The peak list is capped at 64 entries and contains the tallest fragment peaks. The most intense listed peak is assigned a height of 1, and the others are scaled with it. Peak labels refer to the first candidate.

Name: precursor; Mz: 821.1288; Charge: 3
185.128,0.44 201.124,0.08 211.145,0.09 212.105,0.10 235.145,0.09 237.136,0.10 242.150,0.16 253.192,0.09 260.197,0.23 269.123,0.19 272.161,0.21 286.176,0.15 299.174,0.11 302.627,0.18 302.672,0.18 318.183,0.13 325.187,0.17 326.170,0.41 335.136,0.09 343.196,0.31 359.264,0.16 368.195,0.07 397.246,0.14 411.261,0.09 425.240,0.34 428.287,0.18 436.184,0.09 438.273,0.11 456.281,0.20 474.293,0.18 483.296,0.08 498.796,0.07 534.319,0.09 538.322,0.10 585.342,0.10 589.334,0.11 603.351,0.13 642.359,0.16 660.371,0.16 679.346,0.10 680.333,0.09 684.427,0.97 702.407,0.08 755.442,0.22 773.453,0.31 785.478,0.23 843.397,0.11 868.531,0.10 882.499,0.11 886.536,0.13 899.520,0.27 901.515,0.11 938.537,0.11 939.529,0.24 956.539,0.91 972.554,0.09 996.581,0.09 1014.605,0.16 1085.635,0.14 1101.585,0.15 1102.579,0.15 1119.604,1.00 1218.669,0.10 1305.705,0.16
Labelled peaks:
185.128  b(2)
211.145  internal PL
242.150  internal IAG
260.197  y(2)
272.161  internal LTG
286.176  b(3)
318.183  internal GLF
325.187  b(4)-18
326.170  internal PLD
335.136  internal YGN
343.196  b(4)
359.264  y(3)
425.240  internal PLDV
428.287  a(5)
436.184  internal YGNT
438.273  b(5)-18
456.281  b(5)
474.293  y(4)
538.322  internal PLDVI
585.342  b(6)-18
603.351  b(6)
642.359  b(7)-18
660.371  b(7)
684.427  y(6)
755.442  b(8)-18
773.453  b(8)
785.478  y(7)
868.531  b(9)-18
882.499  y(8)-17
886.536  b(9)
899.520  y(8)
901.515  y(18)(2+)
938.537  y(9)-18
956.539  y(9)
996.581  b(11)-18
1014.605  b(11)
1085.635  b(12)
1101.585  y(10)-18
1102.579  y(10)-17
1119.604  y(10)
1218.669  y(11)
1305.705  y(12)
Putative peptide: ALTGLFGIIAGAASVYGNTPLDVIK (confident)
Modifications: none
Molecular formula: C114H185N27O33
Precursor error: +0.7 ppm
Bonds covered: 20 of 24
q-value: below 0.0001
Source protein: Citrate transport protein (EmuJ_000902600, A0A068YA31)
Position in protein: 211-235
Taxon: Echinococcus multilocularis
Measured neutral mass: 2460.365 Da
Residues whose order the peaks leave open: A1-L2, A10-G11, P20-L21, I24-K25

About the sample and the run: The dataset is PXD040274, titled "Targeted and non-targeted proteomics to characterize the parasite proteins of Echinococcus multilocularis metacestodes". The sample was obtained from Echinococcus multilocularis. Sample conditions: material: metacestode vesicle tissue; method: nanoLC C18, Q Exactive, data-dependent label-free. The digest was prepared with trypsin. Spectra were acquired by HCD fragmentation.